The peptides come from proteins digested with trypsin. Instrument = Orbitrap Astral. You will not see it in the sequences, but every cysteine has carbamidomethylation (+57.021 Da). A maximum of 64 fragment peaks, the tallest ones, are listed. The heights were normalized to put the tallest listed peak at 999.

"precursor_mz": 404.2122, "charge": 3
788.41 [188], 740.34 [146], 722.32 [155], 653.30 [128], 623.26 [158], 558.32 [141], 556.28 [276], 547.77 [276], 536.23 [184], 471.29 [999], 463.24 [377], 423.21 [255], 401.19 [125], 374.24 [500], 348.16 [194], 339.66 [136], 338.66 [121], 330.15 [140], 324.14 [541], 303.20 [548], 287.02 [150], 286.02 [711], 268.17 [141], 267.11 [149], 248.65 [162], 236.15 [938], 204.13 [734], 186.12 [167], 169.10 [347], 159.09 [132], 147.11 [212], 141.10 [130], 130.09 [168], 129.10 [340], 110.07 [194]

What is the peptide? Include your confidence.
VWHETSPAVGK
Match confidence: near certain

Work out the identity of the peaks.
y1 +K 147.11
y2 +G 204.13
y3 +V 303.20
y4 +A 374.24
y5 +P 471.29
y5^2+ 236.15
y6 +S 558.32
y8 +ET 788.41
y9^2+ +H 463.24
y10^2+ +W 556.28
b3 +VWH 423.21
b5 +ET 653.30
b6 +S 740.34
y1-H2O 129.10
y1-NH3 130.09
y2-H2O 186.12
y10-NH3^2+ 547.77
b6-H2O 722.32
int(PA-CO) 141.10
int(PA) 169.10
int(HE) 267.11
int(PAV) 268.17
int(WH) 324.14
Imm-H 110.07
Imm-W 159.09

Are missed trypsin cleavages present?
There are none.

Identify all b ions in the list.
b3, b5 and b6.